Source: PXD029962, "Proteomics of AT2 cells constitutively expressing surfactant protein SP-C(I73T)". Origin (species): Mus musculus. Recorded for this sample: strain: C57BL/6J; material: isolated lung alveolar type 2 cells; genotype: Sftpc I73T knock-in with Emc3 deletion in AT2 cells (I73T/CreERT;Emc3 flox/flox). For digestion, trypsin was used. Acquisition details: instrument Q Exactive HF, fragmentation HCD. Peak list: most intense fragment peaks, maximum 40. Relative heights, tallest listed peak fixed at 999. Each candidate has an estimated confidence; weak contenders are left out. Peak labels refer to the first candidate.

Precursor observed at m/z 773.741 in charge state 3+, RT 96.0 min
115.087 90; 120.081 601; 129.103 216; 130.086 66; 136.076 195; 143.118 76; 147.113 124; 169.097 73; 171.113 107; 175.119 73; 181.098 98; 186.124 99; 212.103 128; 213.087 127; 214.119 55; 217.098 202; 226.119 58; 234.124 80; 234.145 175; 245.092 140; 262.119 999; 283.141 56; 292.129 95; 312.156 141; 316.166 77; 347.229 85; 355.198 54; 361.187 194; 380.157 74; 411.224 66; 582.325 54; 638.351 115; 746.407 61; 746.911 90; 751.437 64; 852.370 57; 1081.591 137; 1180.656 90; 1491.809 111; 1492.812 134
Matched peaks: 120.081 [immonium F], 129.103 [y1-18], 130.086 [y1-17], 136.076 [immonium Y], 143.118 [internal-VA-28], 147.113 [y1], 169.097 [internal-PA], 171.113 [internal-VA], 186.124 [internal-NV-28], 212.103 [internal-GGP], 213.087 [internal-PD], 214.119 [internal-NV], 226.119 [internal-GPA], 234.124 [a2], 234.145 [y2], 245.092 [b2-17], 262.119 [b2], 283.141 [internal-GGPA], 292.129 [internal-YQ], 312.156 [internal-PDV], 347.229 [y3], 361.187 [b3], 411.224 [internal-PDVV], 582.325 [y10-17^2], 638.351 [y5], 746.407 [y13^2], 746.911 [y13^2 M+1], 751.437 [y6], 1081.591 [y9], 1180.656 [y10], 1491.809 [y13], 1492.812 [y13 M+1]
Interpretation: FNVANGGPAPDVVSDKIYQISK, probability 90%
Modifications: none; Formula: C104H163N27O33; Calculated monoisotopic mass: 2318.1907 Da; Share of listed intensity explained: 87%; Observed mass: 2318.201 Da; Order taken from the database: F1-N2, A4-A9, P10-V12, S14-K16, Y18-Q19